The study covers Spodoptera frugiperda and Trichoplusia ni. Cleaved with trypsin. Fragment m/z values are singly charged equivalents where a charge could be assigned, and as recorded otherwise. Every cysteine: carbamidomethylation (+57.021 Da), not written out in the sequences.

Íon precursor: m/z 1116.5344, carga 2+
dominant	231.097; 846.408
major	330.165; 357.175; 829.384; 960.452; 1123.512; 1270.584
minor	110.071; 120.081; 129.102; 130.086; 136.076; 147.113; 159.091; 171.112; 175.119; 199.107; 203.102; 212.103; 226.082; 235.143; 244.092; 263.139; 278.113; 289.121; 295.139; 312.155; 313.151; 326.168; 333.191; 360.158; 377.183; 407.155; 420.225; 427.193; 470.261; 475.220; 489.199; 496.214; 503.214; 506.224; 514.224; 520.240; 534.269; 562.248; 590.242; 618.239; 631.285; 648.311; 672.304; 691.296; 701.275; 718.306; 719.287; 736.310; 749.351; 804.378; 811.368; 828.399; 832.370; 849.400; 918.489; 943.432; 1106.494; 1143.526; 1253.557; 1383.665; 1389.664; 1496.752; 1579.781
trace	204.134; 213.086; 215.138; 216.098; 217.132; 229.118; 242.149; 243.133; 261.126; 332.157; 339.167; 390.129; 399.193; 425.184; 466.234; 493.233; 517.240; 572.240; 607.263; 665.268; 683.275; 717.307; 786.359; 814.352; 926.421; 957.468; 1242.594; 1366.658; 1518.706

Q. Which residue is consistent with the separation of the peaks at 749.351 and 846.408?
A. Spacing 97.057 -> proline (P), residue mass 97.053.

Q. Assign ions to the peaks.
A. 147.113: y_1, 333.191: y_2, 420.225: y_3, 534.269: y_4, 648.311: y_5, 749.351: y_6, 846.408: y_7, 960.452: y_8, 1123.512: y_9, 1270.584: y_10, 1383.665: y_11, 1496.752: y_12, 231.097: b_2, 330.165: b_3, 493.233: b_4, 607.263: b_5, 736.310: b_6, 849.400: b_7, 129.102: y_1-H2O, 130.086: y_1-NH3, 517.240: y_4-NH3, 631.285: y_5-NH3, 828.399: y_7-H2O, 829.384: y_7-NH3, 943.432: y_8-NH3, 1106.494: y_9-NH3, 1253.557: y_10-NH3, 213.086: b_2-H2O, 312.155: b_3-H2O, 475.220: b_4-H2O, 590.242: b_5-NH3, 718.306: b_6-H2O, 719.287: b_6-NH3, 832.370: b_7-NH3, 203.102: a_2, 171.112: int(PT-CO), 199.107: int(PT), 212.103: int(NP), 215.138: int(EL-CO), 216.098: int(TN), 226.082: int(NE-H2O), 229.118: int(EV), 235.143: int(VY-CO), 243.133: int(EL), 244.092: int(NE), 263.139: int(VY), 278.113: int(YN), 295.139: int(NPT-H2O), 313.151: int(NPT), 339.167: int(NEL-H2O), 357.175: int(NEL), 377.183: int(VYN), 407.155: int(YNE), 425.184: int(FYN), 427.193: int(NPTN), 470.261: int(NELL), 506.224: int(EVYN), 514.224: int(PTNNS), 520.240: int(YNEL), 120.081: imm(F), 136.076: imm(Y), 159.091: imm(W)

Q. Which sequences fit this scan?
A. {"TEVYNELLFYNPTNNSWK": "firm"}